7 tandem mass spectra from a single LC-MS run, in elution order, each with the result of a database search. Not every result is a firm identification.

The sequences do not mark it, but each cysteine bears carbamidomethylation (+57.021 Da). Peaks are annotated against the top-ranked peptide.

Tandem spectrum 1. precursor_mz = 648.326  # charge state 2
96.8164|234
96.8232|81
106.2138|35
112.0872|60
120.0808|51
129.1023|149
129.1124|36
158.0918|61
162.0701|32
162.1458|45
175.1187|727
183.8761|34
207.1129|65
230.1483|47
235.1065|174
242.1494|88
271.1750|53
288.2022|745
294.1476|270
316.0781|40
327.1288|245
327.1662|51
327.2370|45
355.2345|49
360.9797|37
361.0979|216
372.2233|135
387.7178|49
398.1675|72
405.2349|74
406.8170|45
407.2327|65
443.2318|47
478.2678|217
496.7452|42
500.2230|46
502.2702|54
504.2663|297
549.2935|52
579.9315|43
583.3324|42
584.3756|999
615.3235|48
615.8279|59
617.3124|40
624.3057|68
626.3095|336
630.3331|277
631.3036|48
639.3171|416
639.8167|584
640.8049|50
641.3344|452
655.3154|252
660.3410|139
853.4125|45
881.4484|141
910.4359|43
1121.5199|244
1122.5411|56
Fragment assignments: 175.1187 is y1 +R | 443.2318 is y4 +GPN | 641.3344 is y6 +PT | 549.2935 is y11²⁺ | 327.1288 is b4 | 398.1675 is b5 +A | 655.3154 is b7 +TR | 853.4125 is b9 +PT | 910.4359 is b10 +G | 1121.5199 is b12 +PN | 158.0918 is y1-NH3 | 624.3057 is y6-NH3 | 881.4484 is y8-NH3 | 639.3171 is p-H2O²⁺ | 639.8167 is p-NH3²⁺ | 112.0872 is imm R-NH3 | 129.1124 is imm R
Leading candidate: (pyro)-QSAGATRPTGPNR [high]
Matched intensity: 38% | Precursor neutral mass: 1294.637 Da

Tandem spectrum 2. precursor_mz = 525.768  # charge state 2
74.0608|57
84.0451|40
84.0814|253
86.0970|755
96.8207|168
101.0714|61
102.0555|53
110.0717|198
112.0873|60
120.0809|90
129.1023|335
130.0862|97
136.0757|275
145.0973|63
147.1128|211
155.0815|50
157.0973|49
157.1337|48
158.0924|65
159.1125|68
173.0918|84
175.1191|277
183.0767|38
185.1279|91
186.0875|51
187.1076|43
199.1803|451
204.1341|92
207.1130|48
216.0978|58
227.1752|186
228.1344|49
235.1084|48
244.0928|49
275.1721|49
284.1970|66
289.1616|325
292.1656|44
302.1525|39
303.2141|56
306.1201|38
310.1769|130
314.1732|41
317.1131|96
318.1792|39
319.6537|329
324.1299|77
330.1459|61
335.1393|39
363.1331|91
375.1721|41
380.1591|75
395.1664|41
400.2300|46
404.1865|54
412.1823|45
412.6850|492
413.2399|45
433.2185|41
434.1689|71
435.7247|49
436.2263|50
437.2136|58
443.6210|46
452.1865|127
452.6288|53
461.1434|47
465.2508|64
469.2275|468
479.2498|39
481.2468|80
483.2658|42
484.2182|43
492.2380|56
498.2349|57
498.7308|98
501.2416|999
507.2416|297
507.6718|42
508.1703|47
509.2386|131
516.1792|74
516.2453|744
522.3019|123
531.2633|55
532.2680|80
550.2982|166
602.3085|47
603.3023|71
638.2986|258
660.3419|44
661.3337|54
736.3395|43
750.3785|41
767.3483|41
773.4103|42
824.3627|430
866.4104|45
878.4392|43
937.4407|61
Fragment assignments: 175.1191 is y1 +R | 289.1616 is y3 +GG | 404.1865 is y4 +D | 501.2416 is y5 +P | 638.2986 is y6 +H | 319.6537 is y6²⁺ | 767.3483 is y7 +E | 824.3627 is y8 +G | 412.6850 is y8²⁺ | 937.4407 is y9 +L | 469.2275 is y9²⁺ | 227.1752 is b2 +LL | 284.1970 is b3 +G | 413.2399 is b4 +E | 550.2982 is b5 +H | 158.0924 is y1-NH3 | 484.2182 is y5-NH3 | 375.1721 is y7-H2O²⁺ | 199.1803 is a2 | 522.3019 is a5 | 306.1201 is internal GEH-H2O | 324.1299 is internal GEH | 437.2136 is internal LGEH | 84.0451 is imm E-H2O | 86.0970 is imm L/I | 102.0555 is imm E | 110.0717 is imm H | 112.0873 is imm R-NH3
Leading candidate: LLGEHPDGGR [high]
Matched intensity: 50% | Precursor neutral mass: 1049.521 Da

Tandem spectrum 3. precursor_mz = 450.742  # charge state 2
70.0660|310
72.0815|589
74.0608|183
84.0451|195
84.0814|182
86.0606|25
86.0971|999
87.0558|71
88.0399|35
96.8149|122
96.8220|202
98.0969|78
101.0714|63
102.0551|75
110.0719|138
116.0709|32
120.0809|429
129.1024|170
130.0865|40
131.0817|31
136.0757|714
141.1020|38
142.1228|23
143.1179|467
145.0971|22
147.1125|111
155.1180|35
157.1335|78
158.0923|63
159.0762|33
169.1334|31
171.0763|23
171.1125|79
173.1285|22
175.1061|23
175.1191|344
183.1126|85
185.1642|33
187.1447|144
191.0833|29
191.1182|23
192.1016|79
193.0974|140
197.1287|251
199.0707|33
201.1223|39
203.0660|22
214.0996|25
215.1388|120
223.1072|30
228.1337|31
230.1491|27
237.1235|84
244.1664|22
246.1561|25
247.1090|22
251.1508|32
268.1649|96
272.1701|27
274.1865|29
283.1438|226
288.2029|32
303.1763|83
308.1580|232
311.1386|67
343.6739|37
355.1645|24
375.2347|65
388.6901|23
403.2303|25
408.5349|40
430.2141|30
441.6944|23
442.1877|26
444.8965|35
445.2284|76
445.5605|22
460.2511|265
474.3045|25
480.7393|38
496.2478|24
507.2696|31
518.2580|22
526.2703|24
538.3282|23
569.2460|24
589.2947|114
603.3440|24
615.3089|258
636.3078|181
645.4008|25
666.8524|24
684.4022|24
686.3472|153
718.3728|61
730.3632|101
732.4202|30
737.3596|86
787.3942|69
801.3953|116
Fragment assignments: 175.1191 is y1 +R | 274.1865 is y2 +V | 403.2303 is y3 +E | 518.2580 is y4 +D | 615.3089 is y5 +P | 308.1580 is y5²⁺ | 686.3472 is y6 +A | 343.6739 is y6²⁺ | 787.3942 is y7 +T | 215.1388 is b2 +LT | 158.0923 is y1-NH3 | 197.1287 is b2-H2O | 268.1649 is b3-H2O | 187.1447 is a2 | 70.0660 is imm P | 72.0815 is imm V | 74.0608 is imm T | 84.0451 is imm E-H2O | 86.0971 is imm L/I | 88.0399 is imm D | 102.0551 is imm E
Leading candidate: LTAPDEVR [high]
Matched intensity: 41% | Precursor neutral mass: 899.469 Da

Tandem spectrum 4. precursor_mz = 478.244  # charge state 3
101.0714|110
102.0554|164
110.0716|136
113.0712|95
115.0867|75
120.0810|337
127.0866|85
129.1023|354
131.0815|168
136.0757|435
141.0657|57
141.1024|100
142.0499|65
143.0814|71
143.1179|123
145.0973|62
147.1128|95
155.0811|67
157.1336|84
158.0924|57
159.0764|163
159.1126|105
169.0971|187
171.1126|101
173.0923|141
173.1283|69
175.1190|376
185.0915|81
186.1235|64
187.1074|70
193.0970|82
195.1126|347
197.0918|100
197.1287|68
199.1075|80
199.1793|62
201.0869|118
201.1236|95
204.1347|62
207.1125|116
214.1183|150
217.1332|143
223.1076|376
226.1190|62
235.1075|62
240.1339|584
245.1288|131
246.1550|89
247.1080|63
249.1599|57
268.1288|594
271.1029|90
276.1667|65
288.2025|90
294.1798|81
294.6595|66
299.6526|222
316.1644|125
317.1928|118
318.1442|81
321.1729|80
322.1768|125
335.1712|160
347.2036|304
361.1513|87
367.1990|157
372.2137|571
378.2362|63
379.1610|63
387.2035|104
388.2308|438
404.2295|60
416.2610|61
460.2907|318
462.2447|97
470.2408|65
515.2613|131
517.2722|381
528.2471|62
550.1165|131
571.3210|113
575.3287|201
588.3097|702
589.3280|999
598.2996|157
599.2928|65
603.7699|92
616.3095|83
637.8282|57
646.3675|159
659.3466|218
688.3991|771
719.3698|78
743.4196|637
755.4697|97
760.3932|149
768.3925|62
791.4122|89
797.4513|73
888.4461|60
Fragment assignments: 175.1190 is y1 +R | 246.1550 is y2 +A | 317.1928 is y3 +A | 388.2308 is y4 +A | 517.2722 is y5 +E | 588.3097 is y6 +A | 294.6595 is y6²⁺ | 659.3466 is y7 +A | 760.3932 is y8 +T | 888.4461 is y9 +Q | 637.8282 is y13²⁺ | 159.0764 is b2 +GT | 158.0924 is y1-NH3 | 321.1729 is y7-H2O²⁺ | 141.0657 is b2-H2O | 131.0815 is a2 | 214.1183 is internal AAA | 316.1644 is internal PFA | 387.2035 is internal PFAA | 515.2613 is internal PFAAQ | 616.3095 is internal PFAAQT | 101.0714 is imm Q | 102.0554 is imm E | 120.0810 is imm F
Leading candidate: GTPFAAQTAAEAAAR [high]
Matched intensity: 26% | Precursor neutral mass: 1431.710 Da

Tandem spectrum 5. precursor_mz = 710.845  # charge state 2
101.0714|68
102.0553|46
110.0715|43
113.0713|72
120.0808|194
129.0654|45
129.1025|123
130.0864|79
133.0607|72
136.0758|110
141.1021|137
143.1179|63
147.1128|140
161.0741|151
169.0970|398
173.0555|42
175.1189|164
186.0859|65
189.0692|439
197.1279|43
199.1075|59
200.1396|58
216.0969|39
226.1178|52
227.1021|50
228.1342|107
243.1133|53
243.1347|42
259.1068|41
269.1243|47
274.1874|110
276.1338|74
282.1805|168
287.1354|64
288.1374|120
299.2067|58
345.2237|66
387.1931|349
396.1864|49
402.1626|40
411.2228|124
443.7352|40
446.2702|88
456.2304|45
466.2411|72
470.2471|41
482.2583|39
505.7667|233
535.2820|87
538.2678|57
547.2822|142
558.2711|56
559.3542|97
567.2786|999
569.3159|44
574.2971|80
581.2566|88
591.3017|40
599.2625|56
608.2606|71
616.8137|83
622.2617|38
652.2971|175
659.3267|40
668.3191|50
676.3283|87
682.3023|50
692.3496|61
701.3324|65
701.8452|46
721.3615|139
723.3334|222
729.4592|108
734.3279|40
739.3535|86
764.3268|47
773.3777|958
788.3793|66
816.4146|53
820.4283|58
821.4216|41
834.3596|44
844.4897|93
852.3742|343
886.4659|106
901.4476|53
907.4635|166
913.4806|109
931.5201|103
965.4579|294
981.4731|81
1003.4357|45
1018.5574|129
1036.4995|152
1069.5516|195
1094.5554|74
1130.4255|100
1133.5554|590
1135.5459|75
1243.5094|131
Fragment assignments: 147.1128 is y1 +K | 581.2566 is y5 | 652.2971 is y6 +A | 723.3334 is y7 +A | 852.3742 is y8 +E | 965.4579 is y9 +I | 1036.4995 is y10 +A | 1133.5554 is y11 +P | 567.2786 is y11²⁺ | 616.8137 is y12²⁺ +V | 189.0692 is b2 +GM | 288.1374 is b3 +V | 456.2304 is b5 +PA | 569.3159 is b6 +I | 129.1025 is y1-H2O | 130.0864 is y1-NH3 | 788.3793 is y8-CH4SO | 834.3596 is y8-H2O | 1069.5516 is y11-CH4SO | 535.2820 is y11-CH4SO²⁺ | 558.2711 is y11-H2O²⁺ | 161.0741 is a2 | 701.8452 is p-H2O²⁺ | 282.1805 is internal PAI | 411.2228 is internal PAIE | 482.2583 is internal PAIEA | 102.0553 is imm E
Leading candidate: GMVPAIEAADAM(ox)TK [high]
Matched intensity: 41% | Precursor neutral mass: 1419.675 Da

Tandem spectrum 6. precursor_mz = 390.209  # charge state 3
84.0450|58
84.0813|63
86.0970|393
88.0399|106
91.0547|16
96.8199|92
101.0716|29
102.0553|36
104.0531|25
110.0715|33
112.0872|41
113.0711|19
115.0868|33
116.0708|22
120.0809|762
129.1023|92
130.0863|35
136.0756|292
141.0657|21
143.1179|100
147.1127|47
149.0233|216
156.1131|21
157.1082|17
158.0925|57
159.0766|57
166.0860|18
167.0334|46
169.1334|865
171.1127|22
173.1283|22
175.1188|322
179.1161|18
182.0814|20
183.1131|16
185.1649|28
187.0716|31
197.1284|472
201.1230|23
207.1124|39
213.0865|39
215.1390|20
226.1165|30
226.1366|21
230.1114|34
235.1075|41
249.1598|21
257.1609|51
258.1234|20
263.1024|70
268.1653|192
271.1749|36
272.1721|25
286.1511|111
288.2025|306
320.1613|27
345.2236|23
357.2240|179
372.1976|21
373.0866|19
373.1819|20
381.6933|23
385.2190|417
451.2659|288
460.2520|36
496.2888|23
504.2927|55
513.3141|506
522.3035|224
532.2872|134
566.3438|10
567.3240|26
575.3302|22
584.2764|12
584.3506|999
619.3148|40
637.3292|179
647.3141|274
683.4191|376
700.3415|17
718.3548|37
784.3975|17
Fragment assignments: 175.1188 is y1 +R | 288.2025 is y2 +L | 451.2659 is y3 +Y | 226.1366 is y3²⁺ | 522.3035 is y4 +A | 637.3292 is y5 +D | 784.3975 is y6 +F | 286.1511 is b2 +RE | 385.2190 is b3 +V | 532.2872 is b4 +F | 647.3141 is b5 +D | 718.3548 is b6 +A | 157.1082 is y1-H2O | 158.0925 is y1-NH3 | 271.1749 is y2-NH3 | 504.2927 is y4-H2O | 619.3148 is y5-H2O | 700.3415 is b6-H2O | 357.2240 is a3 | 159.0766 is internal DA-CO | 187.0716 is internal DA | 207.1124 is internal AY-CO | 235.1075 is internal AY | 263.1024 is internal FD | 84.0450 is imm E-H2O | 86.0970 is imm L/I | 88.0399 is imm D | 102.0553 is imm E | 112.0872 is imm R-NH3 | 120.0809 is imm F | 136.0756 is imm Y
Leading candidate: REVFDAYLR [high]
Matched intensity: 48% | Precursor neutral mass: 1167.605 Da

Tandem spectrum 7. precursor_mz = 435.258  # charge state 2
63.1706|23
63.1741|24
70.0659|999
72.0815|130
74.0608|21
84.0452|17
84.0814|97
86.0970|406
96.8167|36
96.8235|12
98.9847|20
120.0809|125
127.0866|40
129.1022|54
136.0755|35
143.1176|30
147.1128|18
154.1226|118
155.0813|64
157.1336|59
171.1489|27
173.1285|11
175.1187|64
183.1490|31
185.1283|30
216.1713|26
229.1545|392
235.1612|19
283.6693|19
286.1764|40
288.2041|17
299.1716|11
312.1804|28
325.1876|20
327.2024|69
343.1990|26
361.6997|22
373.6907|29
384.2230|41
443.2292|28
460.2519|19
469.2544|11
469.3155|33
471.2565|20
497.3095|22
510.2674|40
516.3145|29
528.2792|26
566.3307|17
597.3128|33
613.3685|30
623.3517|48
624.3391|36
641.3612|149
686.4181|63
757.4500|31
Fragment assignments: 229.1545 is y2 +LP | 528.2792 is b4 | 641.3612 is b5 +L | 510.2674 is b4-H2O | 623.3517 is b5-H2O | 624.3391 is b5-NH3 | 312.1804 is b5-H2O²⁺ | 613.3685 is a5 | 70.0659 is imm P | 84.0452 is imm E-H2O | 86.0970 is imm L/I
Leading candidate: RLEELLP [low]
Precursor neutral mass: 868.501 Da

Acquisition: Recorded for this sample: organism: Synechococcus; treatment: uninfected. Digest: trypsin. Measured on Q Exactive (HCD).